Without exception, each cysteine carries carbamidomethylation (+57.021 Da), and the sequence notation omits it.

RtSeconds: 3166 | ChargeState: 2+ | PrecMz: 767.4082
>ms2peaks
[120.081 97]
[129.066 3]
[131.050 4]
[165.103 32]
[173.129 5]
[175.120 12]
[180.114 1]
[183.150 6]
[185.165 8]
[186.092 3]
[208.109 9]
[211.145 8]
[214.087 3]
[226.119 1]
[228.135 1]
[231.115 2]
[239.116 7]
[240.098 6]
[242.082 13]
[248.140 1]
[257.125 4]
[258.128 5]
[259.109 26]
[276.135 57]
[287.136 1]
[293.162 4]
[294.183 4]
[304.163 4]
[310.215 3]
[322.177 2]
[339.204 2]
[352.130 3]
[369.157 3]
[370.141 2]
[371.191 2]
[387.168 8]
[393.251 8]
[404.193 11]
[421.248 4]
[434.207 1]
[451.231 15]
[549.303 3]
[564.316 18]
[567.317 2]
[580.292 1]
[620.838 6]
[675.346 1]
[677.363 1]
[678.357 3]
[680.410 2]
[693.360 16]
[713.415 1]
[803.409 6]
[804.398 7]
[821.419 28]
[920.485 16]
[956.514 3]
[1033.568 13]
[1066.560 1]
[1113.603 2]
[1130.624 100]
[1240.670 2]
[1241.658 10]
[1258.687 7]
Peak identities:
120.081	imm F
175.120	y1
183.150	PL-CO internal
211.145	PL internal
226.119	QP internal
228.135	VQ internal
248.140	a2
257.125	QQ internal
258.128	b2-H2O
259.109	b2-NH3
276.135	b2
287.136	y2-NH3
304.163	y2
310.215	PLV internal
339.204	QPL internal
371.191	QEI internal
387.168	b3-NH3
404.193	b3
434.207	y3-NH3
451.231	y3
564.316	y4
567.317	PLVQE internal
620.838	y10-H2O 2+
675.346	y5-H2O
693.360	y5
803.409	y6-H2O
804.398	y6-NH3
821.419	y6
920.485	y7
1033.568	y8
1066.560	b9-NH3
1113.603	y9-NH3
1130.624	y9
1240.670	y10-H2O
1241.658	y10-NH3
1258.687	y10
Leading candidate: FQQPLVQEIFER, 0.99
Calculated monoisotopic mass: 1532.7987 Da; Explained intensity: 78%; Bond coverage: 10 of 11; From protein: TBC1 domain family member 22B (TBC1D22B, Q9NU19); Location: 282-293; Protein's organism: Homo sapiens

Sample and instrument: Species of origin: Homo sapiens. Fragment ions were generated by HCD.